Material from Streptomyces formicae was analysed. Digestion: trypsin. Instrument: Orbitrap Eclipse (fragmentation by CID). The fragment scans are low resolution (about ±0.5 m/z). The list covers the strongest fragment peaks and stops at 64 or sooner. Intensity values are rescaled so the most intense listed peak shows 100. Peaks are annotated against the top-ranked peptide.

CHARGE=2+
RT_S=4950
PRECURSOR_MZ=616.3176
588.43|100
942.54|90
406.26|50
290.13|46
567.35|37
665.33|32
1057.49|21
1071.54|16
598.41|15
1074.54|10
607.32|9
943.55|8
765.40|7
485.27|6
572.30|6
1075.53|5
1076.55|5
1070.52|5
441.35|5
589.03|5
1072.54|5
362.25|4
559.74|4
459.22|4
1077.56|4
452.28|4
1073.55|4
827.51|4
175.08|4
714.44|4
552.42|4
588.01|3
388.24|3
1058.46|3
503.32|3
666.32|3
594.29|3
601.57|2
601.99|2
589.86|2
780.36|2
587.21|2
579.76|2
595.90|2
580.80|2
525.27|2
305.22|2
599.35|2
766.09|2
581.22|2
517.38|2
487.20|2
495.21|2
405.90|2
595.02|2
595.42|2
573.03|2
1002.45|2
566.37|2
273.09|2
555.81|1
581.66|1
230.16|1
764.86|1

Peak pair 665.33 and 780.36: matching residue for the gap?
Difference 115.03, in line with aspartate (D) (residue mass 115.03).

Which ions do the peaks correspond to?
175.08 → y1
290.13 → y2
665.33 → y5
780.36 → y6
452.28 → b1
567.35 → b2
714.44 → b3
827.51 → b4
942.54 → b5
1057.49 → b6
388.24 → y3-NH3
607.32 → precursor-H2O 2+
666.32 → y5 iso1
943.55 → b5 iso1
1058.46 → b6 iso1

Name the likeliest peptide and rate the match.
(tmtpro)-FDFLDDR (confident)